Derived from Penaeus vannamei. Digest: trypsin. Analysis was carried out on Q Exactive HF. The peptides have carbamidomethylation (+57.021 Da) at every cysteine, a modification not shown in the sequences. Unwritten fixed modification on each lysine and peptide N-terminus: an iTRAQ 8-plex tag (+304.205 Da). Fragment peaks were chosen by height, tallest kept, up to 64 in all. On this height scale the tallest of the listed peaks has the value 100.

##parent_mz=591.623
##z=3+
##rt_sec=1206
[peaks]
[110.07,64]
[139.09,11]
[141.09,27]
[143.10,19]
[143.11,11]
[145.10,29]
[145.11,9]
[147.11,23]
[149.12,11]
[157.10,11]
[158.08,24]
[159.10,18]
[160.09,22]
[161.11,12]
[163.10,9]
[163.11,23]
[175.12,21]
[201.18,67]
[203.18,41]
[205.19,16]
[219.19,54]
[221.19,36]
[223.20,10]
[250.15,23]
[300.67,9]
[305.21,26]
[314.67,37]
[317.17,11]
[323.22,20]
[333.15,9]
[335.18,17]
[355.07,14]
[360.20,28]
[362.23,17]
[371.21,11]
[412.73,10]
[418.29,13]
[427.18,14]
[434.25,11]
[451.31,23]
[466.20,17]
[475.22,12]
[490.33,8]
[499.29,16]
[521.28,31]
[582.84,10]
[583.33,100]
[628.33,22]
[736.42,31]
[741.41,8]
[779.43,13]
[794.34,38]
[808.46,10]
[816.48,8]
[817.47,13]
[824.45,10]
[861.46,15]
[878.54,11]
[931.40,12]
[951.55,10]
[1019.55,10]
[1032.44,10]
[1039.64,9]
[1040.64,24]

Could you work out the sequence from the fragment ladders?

The neutral mass calculated from the precursor m/z 591.623 and charge 3+ is 1771.847 Da.

y series, C-terminal end first, starting from the mass of water plus a proton (19.018):
y1 175.12: +156.10 = R
y3 360.20: +185.08 = tentatively A + N, or G + Q, order unknown
y4 475.22: +115.02 = D
y(n) 794.34: +319.12 = an open gap
y(n) 931.40: +137.06 = H
y(n) 1032.44: +101.04 = T
Subtracting the last y ion from MH+: 740.41 = an open gap

Reading the b ions from the N-terminus, with a proton (1.007) as the start:
b1 362.23: +361.22 = G with the terminal +304.21
b2 499.29: +137.06 = H
b3 628.33: +129.04 = E
b4 741.41: +113.08 = L/I

What the steps support is GHELTH[319.12]D[185.08]R; they leave the rest open. Each L may be isoleucine.

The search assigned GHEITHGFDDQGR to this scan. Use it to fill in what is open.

- GFD: calculated 319.117, observed 319.12
- QG: calculated 185.080, observed 185.08
The peptide's calculated mass is 1771.854 Da.

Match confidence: 99%
Identified fragments:
110.07 → imm H
175.12 → y1
250.15 → b2²⁺
305.21 → tag ion
314.67 → b3²⁺
360.20 → y3
362.23 → b1
371.21 → b4²⁺
412.73 → b5-H2O²⁺
466.20 → y8²⁺
475.22 → y4
499.29 → b2
628.33 → b3
741.41 → b4
794.34 → y7
824.45 → b5-H2O
931.40 → y8
1032.44 → y9